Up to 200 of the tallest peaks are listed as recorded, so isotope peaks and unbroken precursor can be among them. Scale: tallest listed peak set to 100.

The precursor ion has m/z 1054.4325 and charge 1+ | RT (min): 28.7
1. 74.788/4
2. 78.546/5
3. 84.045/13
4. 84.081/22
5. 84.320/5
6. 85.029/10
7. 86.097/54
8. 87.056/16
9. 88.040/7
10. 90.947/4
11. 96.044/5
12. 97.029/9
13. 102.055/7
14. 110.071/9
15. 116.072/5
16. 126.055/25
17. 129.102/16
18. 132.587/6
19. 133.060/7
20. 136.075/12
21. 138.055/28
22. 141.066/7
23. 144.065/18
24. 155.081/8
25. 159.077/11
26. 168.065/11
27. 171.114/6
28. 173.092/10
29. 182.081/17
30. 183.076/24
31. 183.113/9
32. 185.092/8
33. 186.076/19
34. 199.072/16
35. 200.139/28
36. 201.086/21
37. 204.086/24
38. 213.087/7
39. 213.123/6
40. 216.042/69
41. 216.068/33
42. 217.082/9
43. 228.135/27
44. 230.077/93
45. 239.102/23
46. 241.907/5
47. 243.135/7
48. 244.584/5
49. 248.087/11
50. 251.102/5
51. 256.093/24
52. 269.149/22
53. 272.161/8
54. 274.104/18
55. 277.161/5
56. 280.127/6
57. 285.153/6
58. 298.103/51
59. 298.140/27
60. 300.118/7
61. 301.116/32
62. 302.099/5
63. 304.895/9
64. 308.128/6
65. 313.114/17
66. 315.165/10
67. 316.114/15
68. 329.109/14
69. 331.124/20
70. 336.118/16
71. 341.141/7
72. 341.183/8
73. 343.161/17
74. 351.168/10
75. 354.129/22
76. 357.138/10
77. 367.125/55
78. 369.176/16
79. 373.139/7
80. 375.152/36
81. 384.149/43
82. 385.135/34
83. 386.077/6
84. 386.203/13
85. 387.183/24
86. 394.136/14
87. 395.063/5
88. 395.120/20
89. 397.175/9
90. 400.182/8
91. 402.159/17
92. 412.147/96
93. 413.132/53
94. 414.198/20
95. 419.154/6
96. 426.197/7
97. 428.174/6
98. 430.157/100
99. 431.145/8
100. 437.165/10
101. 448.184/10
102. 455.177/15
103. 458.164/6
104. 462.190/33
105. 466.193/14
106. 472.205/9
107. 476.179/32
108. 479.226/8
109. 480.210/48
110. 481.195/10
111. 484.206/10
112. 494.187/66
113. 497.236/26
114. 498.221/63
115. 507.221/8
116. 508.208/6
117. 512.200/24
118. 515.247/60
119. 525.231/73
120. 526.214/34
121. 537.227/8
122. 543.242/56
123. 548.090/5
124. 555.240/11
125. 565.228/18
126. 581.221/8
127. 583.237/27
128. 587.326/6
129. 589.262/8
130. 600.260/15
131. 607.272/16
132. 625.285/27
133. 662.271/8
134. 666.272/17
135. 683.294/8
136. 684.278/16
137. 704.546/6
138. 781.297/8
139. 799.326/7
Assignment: EADNIGTDGY (firm)
Modified residues: none; Theoretical neutral mass: 1053.4251 Da; Precursor mass error: +0.1 ppm; Explained intensity: 36%; Protein match: Uncharacterized protein (HERILL_LOCUS6160, A0A7R8UMF6); Measured neutral mass: 1053.425 Da; Residues the ladder does not order: E1-A2
Matched peaks: y1 = 182.081 | y2 = 239.102 | y3 = 354.129 | y4 = 455.177 | y5 = 512.200 | y6 = 625.285 | b2 = 201.086 | b3 = 316.114 | b4 = 430.157 | b5 = 543.242 | b6 = 600.260 | y3-H2O = 336.118 | y4-H2O = 437.165 | y5-H2O = 494.187 | y6-H2O = 607.272 | b5-H2O = 525.231 | b5-NH3 = 526.214 | b6-NH3 = 583.237 | b7-H2O = 683.294 | b7-NH3 = 684.278 | a1 = 102.055 | a2 = 173.092 | a4 = 402.159 | a5 = 515.247 | GTD-H2O internal = 256.093 | IGT internal = 272.161 | GTD internal = 274.104 | NIG internal = 285.153 | ADN internal = 301.116 | GTDG internal = 331.124 | DNI internal = 343.161 | NIGT internal = 386.203 | DNIG internal = 400.182 | ADNI internal = 414.198 | imm E-H2O = 84.045 | imm L/I = 86.097 | imm N = 87.056 | imm D = 88.040 | imm Y = 136.075

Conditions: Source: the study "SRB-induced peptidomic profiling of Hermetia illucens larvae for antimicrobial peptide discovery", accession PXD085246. Sampled organism(s): Hermetia illucens. The sample: material: whole larvae; time: fifth-instar larvae, 24 h after challenge; treatment: untreated control; extract: 8 M urea lysate, ultrafiltration filtrate (peptides). The peptides were not produced by a protease digestion step. The fragmentation method was HCD, and the measurements were made on Q Exactive HF-X.